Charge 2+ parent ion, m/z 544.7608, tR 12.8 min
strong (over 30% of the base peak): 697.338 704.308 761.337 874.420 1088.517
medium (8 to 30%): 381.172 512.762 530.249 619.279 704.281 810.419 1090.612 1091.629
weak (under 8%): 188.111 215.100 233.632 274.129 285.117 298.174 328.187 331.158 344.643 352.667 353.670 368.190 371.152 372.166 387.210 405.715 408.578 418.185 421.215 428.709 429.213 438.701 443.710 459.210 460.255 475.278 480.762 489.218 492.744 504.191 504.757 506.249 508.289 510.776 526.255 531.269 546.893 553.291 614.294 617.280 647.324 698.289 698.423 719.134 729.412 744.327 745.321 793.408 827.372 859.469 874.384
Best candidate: DVLGSSAM[Oxidation]HR
Probability correct: 0.99
Elemental formula: C43H73N15O16S
Theoretical neutral mass: 1087.5080 Da
Error: -0.9 ppm
Observed mass: 1087.507 Da
Order not shown by the fragments: D1-V2, M8-R10
Explained peaks: 215.100: b2, 328.187: b3, 352.667: y6^2, 372.166: y7-H2O^2, 381.172: y7^2, 428.709: y8-H2O^2, 459.210: y3, 512.762: precursor-CH4SO^2, 530.249: y4, 617.280: y5, 697.338: y7-CH4SO, 704.308: y6, 761.337: y7, 810.419: y8-CH4SO, 874.420: y8, 1088.517: precursor

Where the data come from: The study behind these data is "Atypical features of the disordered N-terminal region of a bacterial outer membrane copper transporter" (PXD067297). Sample source (organism): Caulobacter vibrioides NA1000. Sample conditions: strain: NA1000; medium: PYE. The enzyme used for digestion was trypsin. For these measurements the instrument was timsTOF Pro.